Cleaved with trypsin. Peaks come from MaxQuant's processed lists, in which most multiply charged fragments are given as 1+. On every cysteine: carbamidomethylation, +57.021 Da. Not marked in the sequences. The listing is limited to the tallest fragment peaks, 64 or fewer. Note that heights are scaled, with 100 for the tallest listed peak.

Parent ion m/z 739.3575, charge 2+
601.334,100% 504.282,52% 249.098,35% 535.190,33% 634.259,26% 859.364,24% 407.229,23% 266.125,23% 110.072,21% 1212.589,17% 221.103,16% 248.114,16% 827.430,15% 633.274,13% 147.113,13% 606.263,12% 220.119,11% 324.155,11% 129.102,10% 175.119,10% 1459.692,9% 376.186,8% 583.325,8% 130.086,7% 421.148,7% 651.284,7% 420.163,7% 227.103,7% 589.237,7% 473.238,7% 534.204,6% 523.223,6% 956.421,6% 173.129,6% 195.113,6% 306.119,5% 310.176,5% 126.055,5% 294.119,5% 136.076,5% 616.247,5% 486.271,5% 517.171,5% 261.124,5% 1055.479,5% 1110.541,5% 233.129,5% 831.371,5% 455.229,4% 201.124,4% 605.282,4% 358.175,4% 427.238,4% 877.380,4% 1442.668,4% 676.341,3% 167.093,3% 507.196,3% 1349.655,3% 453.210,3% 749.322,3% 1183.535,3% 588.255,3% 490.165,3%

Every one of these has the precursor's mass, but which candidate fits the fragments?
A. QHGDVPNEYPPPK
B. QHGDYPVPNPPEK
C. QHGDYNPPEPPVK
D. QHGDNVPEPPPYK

(D)

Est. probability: 0.99
Peaks accounted for: 147.113 (y1+) | 310.176 (y2+) | 407.229 (y3+) | 504.282 (y4+) | 601.334 (y5+) | 827.430 (y7+) | 1212.589 (y11+) | 1349.655 (y12+) | 266.125 (b2+) | 651.284 (b6+) | 877.380 (b8+) | 129.102 (y1-H2O+) | 130.086 (y1-NH3+) | 486.271 (y4-H2O+) | 248.114 (b2-H2O+) | 249.098 (b2-NH3+) | 306.119 (b3-NH3+) | 420.163 (b4-H2O+) | 421.148 (b4-NH3+) | 534.204 (b5-H2O+) | 535.190 (b5-NH3+) | 633.274 (b6-H2O+) | 634.259 (b6-NH3+) | 859.364 (b8-H2O+) | 956.421 (b9-H2O+) | 195.113 (int PP) | 227.103 (int PE) | 233.129 (int PY-CO) | 261.124 (int PY) | 324.155 (int PEP) | 358.175 (int PPY) | 455.229 (int PPPY) | 110.072 (immonium H) | 136.076 (immonium Y)